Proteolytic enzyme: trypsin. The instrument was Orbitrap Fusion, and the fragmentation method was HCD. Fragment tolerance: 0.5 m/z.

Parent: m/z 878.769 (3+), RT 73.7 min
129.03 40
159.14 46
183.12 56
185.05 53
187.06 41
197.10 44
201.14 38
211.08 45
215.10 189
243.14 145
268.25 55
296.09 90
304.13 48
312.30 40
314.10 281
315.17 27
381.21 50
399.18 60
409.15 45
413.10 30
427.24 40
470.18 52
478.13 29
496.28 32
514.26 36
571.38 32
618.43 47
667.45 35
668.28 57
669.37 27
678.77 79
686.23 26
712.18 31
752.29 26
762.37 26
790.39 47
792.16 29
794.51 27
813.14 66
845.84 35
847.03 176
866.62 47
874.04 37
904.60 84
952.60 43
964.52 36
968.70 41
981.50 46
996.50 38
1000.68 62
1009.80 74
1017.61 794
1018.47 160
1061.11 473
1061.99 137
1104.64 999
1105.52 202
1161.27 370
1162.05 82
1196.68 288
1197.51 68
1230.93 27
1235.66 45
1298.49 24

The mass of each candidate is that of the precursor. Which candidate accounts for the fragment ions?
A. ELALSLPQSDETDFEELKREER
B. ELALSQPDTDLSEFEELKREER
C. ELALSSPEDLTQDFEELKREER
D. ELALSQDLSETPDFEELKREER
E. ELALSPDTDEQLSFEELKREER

ELALSSPEDLTQDFEELKREER (C). Matching the b and y ions to the spectrum gives 13 for A, 13 for B, 17 for C, 13 for D and 14 for E.

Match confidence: high
Fragment assignments: 304.13: y2, 1235.66: y9, 618.43: y9(2+), 790.39: y12(2+), 847.03: y13(2+), 904.60: y14(2+), 1017.61: y16(2+), 1061.11: y17(2+), 1104.64: y18(2+), 1161.27: y19(2+), 1196.68: y20(2+), 243.14: b2, 314.10: b3, 427.24: b4, 514.26: b5, 571.38: y4-H2O, 296.09: b3-H2O, 409.15: b4-H2O, 496.28: b5-H2O, 215.10: a2